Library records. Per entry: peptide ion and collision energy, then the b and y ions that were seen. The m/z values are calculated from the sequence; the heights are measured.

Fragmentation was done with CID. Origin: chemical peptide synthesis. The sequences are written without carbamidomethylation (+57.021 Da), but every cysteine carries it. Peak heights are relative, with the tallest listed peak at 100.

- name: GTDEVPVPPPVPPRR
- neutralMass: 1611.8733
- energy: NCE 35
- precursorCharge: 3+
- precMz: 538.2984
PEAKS
159.076, 1 [b2]; 166.114, 1 [y2^2+]; 175.119, 1 [y1]; 263.166, 1 [y4^2+]; 274.103, 1 [b3]; 312.701, 1 [y5^2+]; 331.220, 1 [y2]; 361.227, 1 [y6^2+]; 403.146, 2 [b4]; 409.753, 1 [y7^2+];
428.273, 1 [y3]; 458.280, 9 [y8^2+]; 502.214, 45 [b5]; 507.814, 2 [y9^2+]; 525.326, 2 [y4]; 556.340, 100 [y10^2+]; 599.267, 1 [b6]; 605.875, 8 [y11^2+]; 624.394, 1 [y5]; 670.396, 3 [y12^2+];
698.336, 5 [b7]; 721.447, 1 [y6]; 727.909, 5 [y13^2+]; 795.388, 1 [b8]; 818.500, 1 [y7]; 892.441, 1 [b9]; 915.552, 1 [y8]; 989.494, 1 [b10]; 1088.562, 1 [b11]
//

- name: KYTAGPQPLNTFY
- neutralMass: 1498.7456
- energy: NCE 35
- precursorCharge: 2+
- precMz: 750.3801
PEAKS
292.166, 4 [b2]; 329.150, 15 [y2]; 393.213, 6 [b3]; 422.222, 1 [b8^2+]; 430.197, 4 [y3]; 464.250, 15 [b4]; 521.272, 6 [b5]; 535.785, 1 [b10^2+]; 544.240, 7 [y4]; 586.309, 13 [b11^2+];
618.325, 12 [b6]; 657.324, 2 [y5]; 659.843, 100 [b12^2+]; 746.383, 1 [b7]; 754.377, 2 [y6]; 843.436, 2 [b8]; 882.436, 1 [y7]; 956.520, 34 [b9]; 979.488, 6 [y8]; 1036.510, 25 [y9];
1070.563, 23 [b10]; 1107.547, 16 [y10]; 1171.611, 27 [b11]; 1208.595, 8 [y11]; 1318.679, 3 [b12]; 1371.658, 1 [y12]
//

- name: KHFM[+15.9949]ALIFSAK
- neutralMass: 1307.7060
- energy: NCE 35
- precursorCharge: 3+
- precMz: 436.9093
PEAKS
147.113, 5 [y1]; 153.095, 1 [y3^2+]; 207.118, 1 [b3^2+]; 218.150, 4 [y2]; 226.629, 5 [y4^2+]; 266.161, 4 [b2]; 280.636, 3 [b4^2+]; 283.171, 10 [y5^2+]; 305.182, 11 [y3]; 316.155, 13 [b5^2+];
339.713, 5 [y6^2+]; 372.697, 75 [b6^2+]; 375.231, 4 [y7^2+]; 413.230, 8 [b3]; 429.239, 24 [b7^2+]; 448.749, 3 [y8^2+]; 452.250, 76 [y4]; 502.773, 5 [b8^2+]; 522.283, 15 [y9^2+]; 560.265, 5 [b4];
565.334, 100 [y5]; 590.813, 11 [y10^2+]; 631.302, 10 [b5]; 678.419, 10 [y6]; 744.386, 15 [b6]; 749.456, 9 [y7]; 857.470, 3 [b7]; 896.491, 1 [y8]
//

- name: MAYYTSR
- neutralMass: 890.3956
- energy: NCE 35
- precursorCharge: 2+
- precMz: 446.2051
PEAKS
175.119, 19 [y1]; 203.085, 27 [b2]; 262.151, 3 [y2]; 345.166, 11 [y5^2+]; 363.199, 17 [y3]; 366.148, 20 [b3]; 380.685, 1 [y6^2+]; 526.262, 37 [y4]; 529.212, 4 [b4]; 630.259, 1 [b5];
689.325, 100 [y5]; 717.291, 1 [b6]; 760.362, 25 [y6]
//